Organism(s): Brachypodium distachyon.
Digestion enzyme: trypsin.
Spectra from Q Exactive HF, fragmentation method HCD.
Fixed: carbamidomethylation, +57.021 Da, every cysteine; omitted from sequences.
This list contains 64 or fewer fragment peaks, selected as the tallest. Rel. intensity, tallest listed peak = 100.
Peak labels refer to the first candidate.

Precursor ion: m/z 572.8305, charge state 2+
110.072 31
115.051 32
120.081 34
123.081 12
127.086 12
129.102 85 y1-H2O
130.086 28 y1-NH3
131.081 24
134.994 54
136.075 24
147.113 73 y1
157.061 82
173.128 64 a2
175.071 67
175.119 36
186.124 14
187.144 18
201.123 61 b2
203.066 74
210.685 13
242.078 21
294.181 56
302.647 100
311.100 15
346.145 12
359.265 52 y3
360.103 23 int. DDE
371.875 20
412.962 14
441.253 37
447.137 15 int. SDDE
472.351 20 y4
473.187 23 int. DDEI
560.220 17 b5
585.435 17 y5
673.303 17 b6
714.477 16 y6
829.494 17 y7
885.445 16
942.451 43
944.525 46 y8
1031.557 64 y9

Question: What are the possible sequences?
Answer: ISDDEIILVK (confidence 99%)

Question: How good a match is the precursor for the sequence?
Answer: m/z (calc) = 572.8266; error = +6.8 ppm.

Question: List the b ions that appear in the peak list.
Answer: b2, b5 and b6.